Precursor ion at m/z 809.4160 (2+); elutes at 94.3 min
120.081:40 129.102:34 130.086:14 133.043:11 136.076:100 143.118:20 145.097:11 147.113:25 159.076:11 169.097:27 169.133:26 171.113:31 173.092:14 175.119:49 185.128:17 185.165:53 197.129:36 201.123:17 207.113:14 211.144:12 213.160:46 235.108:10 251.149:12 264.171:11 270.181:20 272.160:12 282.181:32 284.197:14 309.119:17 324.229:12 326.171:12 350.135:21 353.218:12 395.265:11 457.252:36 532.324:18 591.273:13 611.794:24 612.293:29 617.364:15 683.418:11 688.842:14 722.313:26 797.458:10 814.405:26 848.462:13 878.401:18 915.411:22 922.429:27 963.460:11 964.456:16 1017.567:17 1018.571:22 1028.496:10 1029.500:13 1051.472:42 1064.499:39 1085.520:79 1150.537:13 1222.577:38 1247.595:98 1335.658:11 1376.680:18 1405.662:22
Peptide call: VLGTPVESIMATEDR
Confidence: 0.90
PTMs: none; Mass error: +5.9 ppm; Protein: Carbamoyl-phosphate synthase [ammonia], mitochondrial (cps1, A0A8C4GJF9); Location: 558-572; Species: Dicentrarchus labrax; Observed mass: 1616.817 Da
Fragment matches:
- 175.119: y1
- 591.273: y5
- 722.313: y6
- 922.429: y8
- 1051.472: y9
- 1150.537: y10
- 1247.595: y11
- 1405.662: y13
- 213.160: b2
- 270.181: b3
- 353.218: b4-H2O
- 185.165: a2
- 272.160: int LGT
- 326.171: int PVE

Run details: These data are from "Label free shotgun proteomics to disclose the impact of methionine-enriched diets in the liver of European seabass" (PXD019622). The sample material stems from Dicentrarchus labrax. Conditions of this sample: material: liver; time: 85 days of feeding. Protease for the digest: trypsin. For these measurements the instrument was Q Exactive.